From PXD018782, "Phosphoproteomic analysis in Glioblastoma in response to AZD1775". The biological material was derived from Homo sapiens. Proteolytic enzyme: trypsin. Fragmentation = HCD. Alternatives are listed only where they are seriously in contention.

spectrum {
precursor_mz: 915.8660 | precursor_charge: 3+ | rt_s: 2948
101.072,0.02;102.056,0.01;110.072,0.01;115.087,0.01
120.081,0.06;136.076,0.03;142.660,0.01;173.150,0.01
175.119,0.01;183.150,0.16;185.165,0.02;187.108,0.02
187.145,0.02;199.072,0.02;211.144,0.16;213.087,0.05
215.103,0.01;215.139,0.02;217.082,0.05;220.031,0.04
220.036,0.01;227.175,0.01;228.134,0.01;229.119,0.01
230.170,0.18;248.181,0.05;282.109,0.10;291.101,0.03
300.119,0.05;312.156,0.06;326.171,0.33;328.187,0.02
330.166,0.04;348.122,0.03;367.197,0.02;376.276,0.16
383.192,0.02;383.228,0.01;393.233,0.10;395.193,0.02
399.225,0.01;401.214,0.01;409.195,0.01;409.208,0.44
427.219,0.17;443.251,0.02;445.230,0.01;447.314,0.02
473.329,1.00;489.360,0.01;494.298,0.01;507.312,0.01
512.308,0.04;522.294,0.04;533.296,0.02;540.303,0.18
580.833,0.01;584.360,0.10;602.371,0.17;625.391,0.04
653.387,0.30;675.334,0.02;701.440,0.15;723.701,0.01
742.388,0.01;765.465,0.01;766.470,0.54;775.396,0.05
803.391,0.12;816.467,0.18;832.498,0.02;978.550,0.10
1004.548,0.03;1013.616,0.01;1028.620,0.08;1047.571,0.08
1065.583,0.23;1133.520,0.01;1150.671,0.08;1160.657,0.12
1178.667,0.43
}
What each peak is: 376.28 [y1], 473.33 [y2], 602.37 [y3], 701.44 [y4], 816.47 [y5], 1028.62 [y7], 393.23 [b1], 540.30 [b2], 653.39 [b3], 766.47 [b4], 978.55 [b6], 1065.58 [b7], 1178.67 [b8], 584.36 [y3-18], 832.50 [y13-17^2+], 522.29 [b2-18], 1047.57 [b7-18], 1160.66 [b8-18], 512.31 [a2], 625.39 [a3], 1150.67 [a8], 183.15 [LP-28 internal], 187.11 [VD-28 internal], 187.15 [TL-28 internal], 199.07 [DT-18 internal], 211.14 [LP internal], 213.09 [PD internal], 215.10 [VD internal], 215.14 [TL internal], 217.08 [DT internal], 227.18 [IL internal], 229.12 [LD internal], 282.11 [PDS-18 internal], 300.12 [PDS internal], 312.16 [LDT-18 internal], 326.17 [LPD internal], 328.19 [LVD internal], 330.17 [LDT internal], 427.22 [PLDT internal], 443.25 [LDTL internal], 102.06 [E immonium], 120.08 [F immonium], 136.08 [Y immonium], 230.17 [cleaved tag]
Rank 1: [+229.1629]-YFILPDSLPLDTLLVDVEPK[+229.1629] [99%]
Precursor error: +3.8 ppm | Cleavages seen: 13 of 19 | Protein: Small nuclear ribonucleoprotein Sm D1 (SNRPD1, P62314)